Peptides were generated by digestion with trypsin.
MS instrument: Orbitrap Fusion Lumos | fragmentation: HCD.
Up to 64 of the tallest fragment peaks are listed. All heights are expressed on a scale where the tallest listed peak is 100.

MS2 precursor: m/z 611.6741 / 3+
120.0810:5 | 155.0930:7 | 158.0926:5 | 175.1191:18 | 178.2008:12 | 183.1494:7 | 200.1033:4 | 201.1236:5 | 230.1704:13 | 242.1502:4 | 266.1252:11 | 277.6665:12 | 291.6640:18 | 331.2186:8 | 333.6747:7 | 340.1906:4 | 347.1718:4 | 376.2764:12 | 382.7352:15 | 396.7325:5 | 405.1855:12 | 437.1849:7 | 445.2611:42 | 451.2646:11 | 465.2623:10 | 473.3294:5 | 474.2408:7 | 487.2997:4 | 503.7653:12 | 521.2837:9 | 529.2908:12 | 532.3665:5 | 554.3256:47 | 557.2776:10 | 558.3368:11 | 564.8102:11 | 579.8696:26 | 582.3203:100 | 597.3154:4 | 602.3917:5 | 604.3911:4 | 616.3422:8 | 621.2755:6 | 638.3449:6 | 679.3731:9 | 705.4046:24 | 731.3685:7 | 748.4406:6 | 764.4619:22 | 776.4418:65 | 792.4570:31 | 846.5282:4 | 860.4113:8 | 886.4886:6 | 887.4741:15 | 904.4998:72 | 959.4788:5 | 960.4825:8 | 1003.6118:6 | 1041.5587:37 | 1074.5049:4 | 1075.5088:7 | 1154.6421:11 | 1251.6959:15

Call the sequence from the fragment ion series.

The uncharged mass of the precursor at m/z 611.6741 (3+) is 1832.000 Da.

y series | from C-terminus | start H2O + H+ (19.018):
y1 175.1191: +156.1013 = R
y? 558.3368: +383.2177 = residues not identified by this step
y? 705.4046: +147.0678 = F
y? 776.4418: +71.0372 = A
y? 904.4998: +128.0580 = Q
y? 1041.5587: +137.0589 = H
y? 1154.6421: +113.0834 = L/I
y? 1251.6959: +97.0538 = P
From the last y ion up to MH+: 581.31 = residues not identified by this step

b-ion ladder, read starting at the N-terminus, from a single proton (1.007):
b1 331.2186: +330.2113 = T with the terminal +229.16
b2 445.2611: +114.0425 = N
b3 582.3203: +137.0592 = H
b4 679.3731: +97.0528 = P
b5 792.4570: +113.0839 = L/I

What the steps support is (+229.16)-TNHPLHQAF[383.2177 Da]R; they leave the rest open. Any L could be I.

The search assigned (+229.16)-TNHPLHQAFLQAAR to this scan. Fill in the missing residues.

- LQAA: calculated 383.217, observed 383.2177
Its calculated mass is 1832.001 Da, and the precursor gives 1832.000.

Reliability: 0.98
Peaks accounted for: 582.3203 -> b3+ | 904.4998 -> y8+ | 776.4418 -> y7+ | 554.3256 -> a3+ | 445.2611 -> b2+ | 1041.5587 -> y9+ | 792.4570 -> b5+ | 705.4046 -> y6+ | 764.4619 -> a5+ | 175.1191 -> y1+ | 291.6640 -> b3++ | 887.4741 -> y8-NH3+ | 1251.6959 -> y11+ | 230.1704 -> cleaved tag | 529.2908 -> b7++ | 266.1252 -> int. HQ | 564.8102 -> b8++ | 1154.6421 -> y10+ | 558.3368 -> y5+ | 465.2623 -> b6++ | 521.2837 -> y9++ | 679.3731 -> b4+ | 331.2186 -> b1+ | 638.3449 -> b9++ | 158.0926 -> y1-NH3+ | 396.7325 -> b5++ | 120.0810 -> immonium F | 340.1906 -> b4++ | 347.1718 -> int. QAF | 200.1033 -> int. QA | 242.1502 -> int. LQ